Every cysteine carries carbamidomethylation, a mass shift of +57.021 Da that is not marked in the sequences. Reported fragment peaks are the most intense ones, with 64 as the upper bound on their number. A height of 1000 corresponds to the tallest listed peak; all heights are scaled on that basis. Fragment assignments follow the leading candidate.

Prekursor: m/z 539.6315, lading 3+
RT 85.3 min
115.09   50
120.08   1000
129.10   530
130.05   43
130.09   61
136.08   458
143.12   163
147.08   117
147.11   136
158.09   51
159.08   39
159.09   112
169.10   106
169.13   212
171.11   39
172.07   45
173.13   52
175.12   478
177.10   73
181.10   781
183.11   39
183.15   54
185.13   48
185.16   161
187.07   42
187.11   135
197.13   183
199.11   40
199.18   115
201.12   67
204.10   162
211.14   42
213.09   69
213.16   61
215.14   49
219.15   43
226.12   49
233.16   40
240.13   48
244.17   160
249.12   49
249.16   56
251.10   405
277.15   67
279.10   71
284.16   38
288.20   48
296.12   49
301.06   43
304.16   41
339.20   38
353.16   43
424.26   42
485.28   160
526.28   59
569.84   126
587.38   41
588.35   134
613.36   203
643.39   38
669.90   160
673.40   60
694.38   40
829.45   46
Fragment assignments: 175.12 [y1 +R], 643.39 [y5], 569.84 [y10²⁺], 613.36 [y11²⁺ +S], 669.90 [y12²⁺ +L], 279.10 [b2 +DY], 158.09 [y1-NH3], 251.10 [a2], 284.16 [SPV internal], 136.08 [Imm-Y]
Sequence: DYLSPVLADLAQRR, probability 90%
Intensity explained: 25%
Backbone bonds with an ion: 5 of 13
Precursor neutral mass: 1615.873 Da
Stretches of unproven order: D1-Y2, P5-D9, L10-R13

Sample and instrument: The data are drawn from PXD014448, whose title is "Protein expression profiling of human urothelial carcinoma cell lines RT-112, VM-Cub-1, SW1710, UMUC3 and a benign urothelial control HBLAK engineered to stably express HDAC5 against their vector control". In terms of species, the sample is from Homo sapiens. Sample details: strain: VM-CUB-1; material: cultured cells; genotype: empty vector control; health: urothelial carcinoma; medium: DMEM GlutaMAX with 10% fetal calf serum. Digestion protease: trypsin. Data were collected with HCD fragmentation on Q Exactive.